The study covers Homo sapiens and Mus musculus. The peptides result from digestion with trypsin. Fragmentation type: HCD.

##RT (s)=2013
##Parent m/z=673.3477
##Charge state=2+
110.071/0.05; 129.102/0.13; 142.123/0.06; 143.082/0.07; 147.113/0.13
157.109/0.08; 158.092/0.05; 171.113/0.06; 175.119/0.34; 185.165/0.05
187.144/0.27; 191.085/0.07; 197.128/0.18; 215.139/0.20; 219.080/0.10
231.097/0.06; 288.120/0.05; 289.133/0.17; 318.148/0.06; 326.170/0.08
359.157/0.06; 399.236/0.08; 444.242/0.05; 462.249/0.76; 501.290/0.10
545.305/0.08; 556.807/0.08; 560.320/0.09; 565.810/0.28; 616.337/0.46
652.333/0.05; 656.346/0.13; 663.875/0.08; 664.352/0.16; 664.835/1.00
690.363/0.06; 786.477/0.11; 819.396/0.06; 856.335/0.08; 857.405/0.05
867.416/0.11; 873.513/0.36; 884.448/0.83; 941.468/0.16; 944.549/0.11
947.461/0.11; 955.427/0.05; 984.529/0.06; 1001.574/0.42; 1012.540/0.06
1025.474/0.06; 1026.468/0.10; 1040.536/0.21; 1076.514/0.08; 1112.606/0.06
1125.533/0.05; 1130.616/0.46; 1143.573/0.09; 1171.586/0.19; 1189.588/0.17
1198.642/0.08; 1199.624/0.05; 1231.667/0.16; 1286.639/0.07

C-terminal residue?
Arginine [R].

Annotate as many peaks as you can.
| m/z | ion |
|---|---|
| 175.119 | y1+ |
| 462.249 | y4+ |
| 690.363 | y6+ |
| 819.396 | y7+ |
| 947.461 | y8+ |
| 1189.588 | y10+ |
| 399.236 | b3+ |
| 884.448 | b7+ |
| 941.468 | b8+ |
| 1040.536 | b9+ |
| 1171.586 | b10+ |
| 157.109 | y1-H2O+ |
| 158.092 | y1-NH3+ |
| 289.133 | y2-NH3+ |
| 867.416 | b7-NH3+ |
| 1012.540 | a9+ |
| 664.835 | precursor-NH3++ |

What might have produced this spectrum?
1) RLEQEIDGVMR: 0.99